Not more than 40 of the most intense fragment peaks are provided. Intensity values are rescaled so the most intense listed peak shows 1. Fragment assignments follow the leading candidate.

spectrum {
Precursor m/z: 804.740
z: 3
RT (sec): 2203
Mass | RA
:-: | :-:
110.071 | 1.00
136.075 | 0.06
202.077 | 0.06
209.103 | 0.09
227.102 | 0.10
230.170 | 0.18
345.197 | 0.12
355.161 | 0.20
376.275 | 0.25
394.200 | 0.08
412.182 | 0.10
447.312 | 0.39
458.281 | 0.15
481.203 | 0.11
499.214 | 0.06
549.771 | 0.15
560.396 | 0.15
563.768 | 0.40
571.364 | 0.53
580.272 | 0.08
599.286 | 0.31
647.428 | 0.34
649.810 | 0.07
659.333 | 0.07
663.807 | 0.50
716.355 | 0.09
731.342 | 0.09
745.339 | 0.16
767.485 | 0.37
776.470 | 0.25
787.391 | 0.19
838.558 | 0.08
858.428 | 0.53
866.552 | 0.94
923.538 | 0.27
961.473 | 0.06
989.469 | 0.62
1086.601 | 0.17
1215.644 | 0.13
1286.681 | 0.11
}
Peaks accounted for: 376.28 -> y1, 447.31 -> y2, 560.40 -> y3, 647.43 -> y4, 776.47 -> y5, 923.54 -> y6, 1086.60 -> y7, 1215.64 -> y8, 1286.68 -> y9, 345.20 -> b1, 659.33 -> b3, 716.36 -> b4, 787.39 -> b5, 858.43 -> b6, 989.47 -> b7, 563.77 -> b8++, 599.29 -> b9++, 663.81 -> b10++, 745.34 -> b11++, 961.47 -> a7, 209.10 -> internal HA, 110.07 -> immonium H, 136.08 -> immonium Y, 230.17 -> whole tag
Rank 1: (tmt)-DWQGAAMHAEYFESIAK(tmt), 0.99
Formula: C104[13C]8H164N24[15N]2O31S; Calculated monoisotopic mass: 2411.1986 Da; Explained intensity: 67%; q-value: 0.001; Neutral mass: 2411.198 Da; Residues the ladder does not order: W2-Q3

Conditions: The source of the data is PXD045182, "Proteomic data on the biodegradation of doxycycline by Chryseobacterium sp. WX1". This one is from Chryseobacterium sp. P567. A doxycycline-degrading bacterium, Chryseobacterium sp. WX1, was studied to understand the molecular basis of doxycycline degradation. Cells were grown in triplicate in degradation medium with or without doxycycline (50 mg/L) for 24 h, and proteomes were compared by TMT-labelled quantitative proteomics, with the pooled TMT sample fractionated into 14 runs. Recorded for this sample: strain: WX1; material: cells; time: 24 h; medium: doxycycline degradation medium. The digesting enzyme was trypsin. The instrument in this experiment was Orbitrap Exploris 480; ions were fragmented by HCD.